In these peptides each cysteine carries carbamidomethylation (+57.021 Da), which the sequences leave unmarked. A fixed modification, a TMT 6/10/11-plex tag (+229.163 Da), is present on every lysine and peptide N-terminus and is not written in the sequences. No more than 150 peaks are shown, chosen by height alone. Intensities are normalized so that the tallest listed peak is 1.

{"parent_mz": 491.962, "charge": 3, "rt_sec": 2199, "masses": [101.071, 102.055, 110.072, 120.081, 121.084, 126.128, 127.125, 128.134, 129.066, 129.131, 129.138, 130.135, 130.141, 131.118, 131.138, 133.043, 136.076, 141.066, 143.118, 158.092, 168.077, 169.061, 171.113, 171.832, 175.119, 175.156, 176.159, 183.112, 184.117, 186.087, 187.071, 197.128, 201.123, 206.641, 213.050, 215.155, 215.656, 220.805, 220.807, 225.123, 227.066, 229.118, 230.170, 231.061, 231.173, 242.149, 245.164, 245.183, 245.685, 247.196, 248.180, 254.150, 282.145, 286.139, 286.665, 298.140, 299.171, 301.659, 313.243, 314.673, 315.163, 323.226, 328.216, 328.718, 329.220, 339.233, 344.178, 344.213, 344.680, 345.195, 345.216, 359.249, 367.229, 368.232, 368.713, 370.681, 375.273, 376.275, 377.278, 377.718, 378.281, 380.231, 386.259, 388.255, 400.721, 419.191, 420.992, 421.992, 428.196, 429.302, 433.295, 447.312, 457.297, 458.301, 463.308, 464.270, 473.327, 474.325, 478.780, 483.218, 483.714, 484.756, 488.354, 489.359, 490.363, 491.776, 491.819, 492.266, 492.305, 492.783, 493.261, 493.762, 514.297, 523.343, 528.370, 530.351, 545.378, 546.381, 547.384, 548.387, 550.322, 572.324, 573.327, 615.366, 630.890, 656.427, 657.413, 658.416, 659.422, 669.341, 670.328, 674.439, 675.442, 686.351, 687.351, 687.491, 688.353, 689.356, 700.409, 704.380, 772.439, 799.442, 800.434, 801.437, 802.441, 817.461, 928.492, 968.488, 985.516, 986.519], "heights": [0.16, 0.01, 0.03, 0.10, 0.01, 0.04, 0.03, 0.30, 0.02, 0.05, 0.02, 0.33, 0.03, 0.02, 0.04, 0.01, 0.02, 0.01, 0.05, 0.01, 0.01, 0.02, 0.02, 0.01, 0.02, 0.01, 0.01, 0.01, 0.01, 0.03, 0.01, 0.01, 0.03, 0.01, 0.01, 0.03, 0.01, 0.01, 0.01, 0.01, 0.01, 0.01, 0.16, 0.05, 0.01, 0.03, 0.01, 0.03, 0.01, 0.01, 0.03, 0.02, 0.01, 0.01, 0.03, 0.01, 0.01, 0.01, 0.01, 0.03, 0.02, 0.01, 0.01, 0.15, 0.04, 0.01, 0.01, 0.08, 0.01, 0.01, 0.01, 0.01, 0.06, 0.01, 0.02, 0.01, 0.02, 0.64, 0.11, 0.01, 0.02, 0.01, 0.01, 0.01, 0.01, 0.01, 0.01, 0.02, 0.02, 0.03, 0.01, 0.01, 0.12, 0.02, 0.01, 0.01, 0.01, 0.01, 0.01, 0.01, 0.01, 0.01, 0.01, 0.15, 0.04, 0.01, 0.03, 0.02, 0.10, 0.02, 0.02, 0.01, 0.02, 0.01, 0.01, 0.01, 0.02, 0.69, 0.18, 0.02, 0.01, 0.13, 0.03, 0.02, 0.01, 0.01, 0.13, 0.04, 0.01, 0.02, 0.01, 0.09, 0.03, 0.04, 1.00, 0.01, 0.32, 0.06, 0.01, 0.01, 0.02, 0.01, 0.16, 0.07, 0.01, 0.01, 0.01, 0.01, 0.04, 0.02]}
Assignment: NIDDLQGLK
Assignment confidence: confident
Alternatives: none close
Calculated monoisotopic mass: 1472.8604 Da; Explained intensity: 78%; Bond coverage: 8 of 8; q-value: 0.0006; Neutral mass: 1472.864 Da
Assignments: 101.071 -> immonium Q, 126.128 -> reporter ion, 127.125 -> reporter ion, 128.134 -> reporter ion, 129.131 -> reporter ion, 129.138 -> reporter ion, 130.135 -> reporter ion, 130.141 -> reporter ion, 131.138 -> reporter ion, 143.118 -> internal GL-28, 158.092 -> internal QG-28, 171.113 -> internal GL, 186.087 -> internal QG, 201.123 -> internal ID-28, 229.118 -> internal ID, 230.170 -> tag ion, 231.061 -> internal DD, 231.173 -> tag ion M+1, 242.149 -> internal LQ, 245.183 -> y2^2, 245.685 -> y2^2 M+1, 299.171 -> internal LQG, 344.213 -> b1, 345.216 -> b1 M+1, 359.249 -> y1-17, 376.275 -> y1, 377.278 -> y1 M+1, 378.281 -> y1 M+2, 429.302 -> a2, 457.297 -> b2, 458.301 -> b2 M+1, 489.359 -> y2, 490.363 -> y2 M+1, 528.370 -> y3-18, 546.381 -> y3, 547.384 -> y3 M+1, 548.387 -> y3 M+2, 572.324 -> b3, 573.327 -> b3 M+1, 656.427 -> y4-18, 657.413 -> y4-17, 658.416 -> y4-17 M+1, 659.422 -> y4-17 M+2, 669.341 -> b4-18, 670.328 -> b4-17, 674.439 -> y4, 675.442 -> y4 M+1, 687.351 -> b4, 688.353 -> b4 M+1, 689.356 -> b4 M+2, 772.439 -> a5, 800.434 -> b5, 801.437 -> b5 M+1, 802.441 -> b5 M+2, 928.492 -> b6, 968.488 -> b7-17, 985.516 -> b7, 986.519 -> b7 M+1

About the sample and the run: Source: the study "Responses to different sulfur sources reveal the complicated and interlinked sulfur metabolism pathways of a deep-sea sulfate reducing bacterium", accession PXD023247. The sample analysed here came from Oceanidesulfovibrio marinus. Experimental condition: run type: fraction series; strain: CS1; material: cells. The proteins were cleaved with trypsin. Data were collected with HCD fragmentation on Q Exactive Plus.